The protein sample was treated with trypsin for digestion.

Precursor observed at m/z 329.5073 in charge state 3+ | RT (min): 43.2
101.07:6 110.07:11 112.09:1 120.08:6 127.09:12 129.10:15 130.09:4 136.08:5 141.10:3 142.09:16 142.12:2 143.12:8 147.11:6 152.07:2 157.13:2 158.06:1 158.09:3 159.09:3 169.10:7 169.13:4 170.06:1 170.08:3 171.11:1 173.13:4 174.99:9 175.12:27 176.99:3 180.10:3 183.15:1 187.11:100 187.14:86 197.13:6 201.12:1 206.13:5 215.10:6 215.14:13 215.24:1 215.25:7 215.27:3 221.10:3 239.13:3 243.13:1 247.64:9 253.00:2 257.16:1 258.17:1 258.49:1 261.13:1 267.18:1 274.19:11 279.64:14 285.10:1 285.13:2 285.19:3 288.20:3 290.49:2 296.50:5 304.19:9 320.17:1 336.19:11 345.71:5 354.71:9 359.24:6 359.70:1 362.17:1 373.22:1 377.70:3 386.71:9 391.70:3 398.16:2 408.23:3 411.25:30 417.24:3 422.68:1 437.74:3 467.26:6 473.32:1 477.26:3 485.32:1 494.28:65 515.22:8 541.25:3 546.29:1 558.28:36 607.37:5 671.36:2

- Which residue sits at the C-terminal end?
  Arginine, written R.

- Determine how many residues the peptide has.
  8 amino acid residues.

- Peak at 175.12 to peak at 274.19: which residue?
  With a residue mass of 99.07, valine (V) matches the gap of 99.07.

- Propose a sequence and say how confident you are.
  DVTIM(ox)HVR
Confidence: 99%
Also possible: none

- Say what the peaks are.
  110.07 = imm(H), 112.09 = imm(R-NH3), 158.09 = y1-NH3+, 175.12 = y1+, 187.11 = a2+, 206.13 = y3++, 215.10 = b2+, 247.64 = y4-CH4SO++, 257.16 = y2-NH3+, 274.19 = y2+, 279.64 = y4++, 304.19 = y5-CH4SO++, 336.19 = y5++, 354.71 = y6-CH4SO++, 362.17 = internal TIM(ox), 377.70 = y6-H2O++, 386.71 = y6++, 411.25 = y3+, 494.28 = y4-CH4SO+, 541.25 = y4-NH3+, 558.28 = y4+, 607.37 = y5-CH4SO+, 671.36 = y5+

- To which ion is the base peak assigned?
  The identity of the m/z 187.11 peak is a2+: the first 2 residues (DV), charge 1+, minus CO.

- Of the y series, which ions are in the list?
  y1, y2, y3, y4, y5 and y6.